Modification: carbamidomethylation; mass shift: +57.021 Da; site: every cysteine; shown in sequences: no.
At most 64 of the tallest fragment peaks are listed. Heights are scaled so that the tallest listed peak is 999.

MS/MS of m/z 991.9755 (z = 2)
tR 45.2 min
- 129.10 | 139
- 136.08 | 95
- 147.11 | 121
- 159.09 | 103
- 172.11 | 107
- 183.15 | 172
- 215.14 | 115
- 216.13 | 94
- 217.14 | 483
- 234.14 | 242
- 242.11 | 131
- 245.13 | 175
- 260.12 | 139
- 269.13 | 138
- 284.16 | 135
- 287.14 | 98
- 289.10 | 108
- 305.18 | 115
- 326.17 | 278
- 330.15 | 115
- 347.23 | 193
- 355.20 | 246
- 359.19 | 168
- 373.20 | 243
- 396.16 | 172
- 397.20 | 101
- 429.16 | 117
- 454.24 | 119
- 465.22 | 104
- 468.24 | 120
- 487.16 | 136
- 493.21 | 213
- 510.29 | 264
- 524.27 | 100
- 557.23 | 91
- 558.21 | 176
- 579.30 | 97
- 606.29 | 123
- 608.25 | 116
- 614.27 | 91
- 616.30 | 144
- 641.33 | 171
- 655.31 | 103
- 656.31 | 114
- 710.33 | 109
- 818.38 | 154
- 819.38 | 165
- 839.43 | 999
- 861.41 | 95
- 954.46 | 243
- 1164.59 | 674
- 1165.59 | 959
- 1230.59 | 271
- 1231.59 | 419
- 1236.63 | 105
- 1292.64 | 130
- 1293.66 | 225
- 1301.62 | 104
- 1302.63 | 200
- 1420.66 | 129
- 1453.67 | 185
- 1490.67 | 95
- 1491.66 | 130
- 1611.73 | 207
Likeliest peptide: MLQGTCGAPIDPTMYLSK (confidence 0.99)
PTMs: only the fixed ones
Chemical formula: C85H139N21O27S3
Share of listed intensity explained: 53%
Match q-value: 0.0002
Measured neutral mass: 1981.936 Da
Marked peaks:
- 129.10 | 139 y1-H2O
- 136.08 | 95 Y immonium
- 147.11 | 121 y1
- 159.09 | 103 n/a
- 172.11 | 107 n/a
- 183.15 | 172 n/a
- 215.14 | 115 n/a
- 216.13 | 94 y2-H2O
- 217.14 | 483 a2
- 234.14 | 242 y2
- 242.11 | 131 n/a
- 245.13 | 175 b2
- 260.12 | 139 n/a
- 269.13 | 138 int QGT-H2O
- 284.16 | 135 n/a
- 287.14 | 98 int QGT
- 289.10 | 108 int CGA
- 305.18 | 115 n/a
- 326.17 | 278 int PID
- 330.15 | 115 int PTM
- 347.23 | 193 y3
- 355.20 | 246 n/a
- 359.19 | 168 n/a
- 373.20 | 243 n/a
- 396.16 | 172 int TMY
- 397.20 | 101 n/a
- 429.16 | 117 n/a
- 454.24 | 119 n/a
- 465.22 | 104 n/a
- 468.24 | 120 n/a
- 487.16 | 136 n/a
- 493.21 | 213 int PTMY
- 510.29 | 264 y4
- 524.27 | 100 int PIDPT
- 557.23 | 91 n/a
- 558.21 | 176 n/a
- 579.30 | 97 n/a
- 606.29 | 123 int PTMYL
- 608.25 | 116 n/a
- 614.27 | 91 n/a
- 616.30 | 144 n/a
- 641.33 | 171 y5
- 655.31 | 103 int PIDPTM
- 656.31 | 114 n/a
- 710.33 | 109 n/a
- 818.38 | 154 n/a
- 819.38 | 165 n/a
- 839.43 | 999 y7
- 861.41 | 95 n/a
- 954.46 | 243 y8
- 1164.59 | 674 y10
- 1165.59 | 959 y10 isotope
- 1230.59 | 271 n/a
- 1231.59 | 419 n/a
- 1236.63 | 105 n/a
- 1292.64 | 130 y12
- 1293.66 | 225 n/a
- 1301.62 | 104 n/a
- 1302.63 | 200 n/a
- 1420.66 | 129 n/a
- 1453.67 | 185 n/a
- 1490.67 | 95 n/a
- 1491.66 | 130 n/a
- 1611.73 | 207 n/a

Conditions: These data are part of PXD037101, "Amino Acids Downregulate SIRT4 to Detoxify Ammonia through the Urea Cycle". The sample analysed here came from Mus musculus. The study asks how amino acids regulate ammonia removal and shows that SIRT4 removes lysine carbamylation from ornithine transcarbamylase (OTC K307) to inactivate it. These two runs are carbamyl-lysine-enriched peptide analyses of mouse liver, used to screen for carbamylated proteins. FASP digestion with trypsin, immunoaffinity enrichment of carbamyl-lysine peptides with a pan-anti-carbamyl lysine antibody, desalting; nanoLC C18 reversed-phase on an Orbitrap Fusion Lumos, data-dependent acquisition with HCD fragmentation. Experimental condition: material: liver; extract: carbamyl-lysine peptide immunoenrichment. Digestion was done with trypsin. Peptides were fragmented with HCD and the spectra were recorded on Orbitrap Fusion Lumos.